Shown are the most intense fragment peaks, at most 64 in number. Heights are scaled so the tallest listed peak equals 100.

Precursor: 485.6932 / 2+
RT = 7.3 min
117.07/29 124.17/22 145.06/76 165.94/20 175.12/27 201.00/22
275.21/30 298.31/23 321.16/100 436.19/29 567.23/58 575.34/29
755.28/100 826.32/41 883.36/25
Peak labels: {"y2+ +C[Propionamide]K": 321.16, "y3+ +D": 436.19, "y4+ +M": 567.23, "y6+ +GM": 755.28, "y7+ +A": 826.32, "b2+ +SG": 145.06, "a2+": 117.07}
Leading candidate: SGAGMMDC[Propionamide]K
P(correct): 0.75

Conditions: The sample material stems from Eubacterium maltosivorans. Sample details: material: cells; medium: basal medium with 2.5 g/L peptone and 2.5 g/L yeast extract; time: late exponential phase. The proteins underwent trypsin digestion. Peptides were fragmented with HCD and the spectra were recorded on Orbitrap Exploris 480.